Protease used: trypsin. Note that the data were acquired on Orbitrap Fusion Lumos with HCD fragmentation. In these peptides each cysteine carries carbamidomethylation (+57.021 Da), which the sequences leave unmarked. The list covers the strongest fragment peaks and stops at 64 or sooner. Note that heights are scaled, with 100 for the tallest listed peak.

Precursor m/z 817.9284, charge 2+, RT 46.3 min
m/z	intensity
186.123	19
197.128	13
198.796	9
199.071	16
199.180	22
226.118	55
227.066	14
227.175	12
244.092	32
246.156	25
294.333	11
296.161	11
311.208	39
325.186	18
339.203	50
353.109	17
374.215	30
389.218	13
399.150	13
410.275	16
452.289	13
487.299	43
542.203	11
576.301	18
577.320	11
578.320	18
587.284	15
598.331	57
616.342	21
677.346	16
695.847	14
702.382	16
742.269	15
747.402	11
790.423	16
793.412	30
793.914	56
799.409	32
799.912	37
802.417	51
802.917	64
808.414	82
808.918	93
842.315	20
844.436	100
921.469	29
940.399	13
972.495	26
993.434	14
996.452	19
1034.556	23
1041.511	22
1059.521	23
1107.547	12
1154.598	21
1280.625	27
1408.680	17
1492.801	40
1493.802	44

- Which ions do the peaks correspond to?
  y5 576.301
y6 677.346
y7 790.423
y8 921.469
y9 1034.556
y11 1280.625
y12 1408.680
b2 227.175
a2 199.180
precursor-18^2+ 808.918

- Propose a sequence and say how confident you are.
  #1 ILQDMLMLTSNVEK | 99%

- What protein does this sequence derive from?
  Carboxypeptidase (CTHT_0063260, G0SEC5, Chaetomium thermophilum), residues 281 to 294.

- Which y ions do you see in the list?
  y5, y6, y7, y8, y9, y11 and y12.